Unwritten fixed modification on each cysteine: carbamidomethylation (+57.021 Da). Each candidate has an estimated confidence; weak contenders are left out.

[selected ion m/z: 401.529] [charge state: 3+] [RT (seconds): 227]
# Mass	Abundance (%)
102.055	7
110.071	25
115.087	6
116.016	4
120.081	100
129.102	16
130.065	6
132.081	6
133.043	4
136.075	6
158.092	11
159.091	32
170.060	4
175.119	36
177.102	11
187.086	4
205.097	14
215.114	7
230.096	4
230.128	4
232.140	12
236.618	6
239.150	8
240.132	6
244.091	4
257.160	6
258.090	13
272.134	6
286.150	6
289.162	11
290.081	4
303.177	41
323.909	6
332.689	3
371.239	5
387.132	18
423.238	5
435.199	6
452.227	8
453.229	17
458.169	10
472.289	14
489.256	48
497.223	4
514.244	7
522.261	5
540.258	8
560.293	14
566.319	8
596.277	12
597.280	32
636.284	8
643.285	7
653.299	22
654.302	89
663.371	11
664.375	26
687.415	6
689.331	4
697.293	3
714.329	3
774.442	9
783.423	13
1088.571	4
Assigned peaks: y1 +R = 175.119, y2 +G = 232.140, y3 +A = 303.177, y4 +W = 489.256, y5 +A = 560.293, y6 +E = 689.331, b2 +KQ = 257.160, b4 +PC = 514.244, b5 +E = 643.285, b6 +A = 714.329, y1-NH3 = 158.092, y2-NH3 = 215.114, y3-NH3 = 286.150, y4-NH3(2+) = 236.618, y5-NH3(2+) = 272.134, b2-H2O = 239.150, b2-NH3 = 240.132, b2-H2O(2+) = 120.081, b6-NH3 = 697.293, internal PC-CO = 230.096, internal PC = 258.090, internal CE = 290.081, internal PCE = 387.132, internal PCEA = 458.169, immonium E = 102.055, immonium C(cam) = 133.043, immonium W = 159.091
Peptide call: KQPCEAWAGR
Estimated confidence: 99%
Formula: C51H79N17O15S; Calculated monoisotopic mass: 1201.5662 Da; Bonds covered: 7 of 9; Measured neutral mass: 1201.565 Da; Order not fixed by the main ion series: K1-Q2, P3-C4

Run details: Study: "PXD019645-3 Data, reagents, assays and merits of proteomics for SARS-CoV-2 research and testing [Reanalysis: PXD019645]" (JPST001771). Sample details: material: cells. Protease used: trypsin. The instrument used was Orbitrap Fusion Lumos.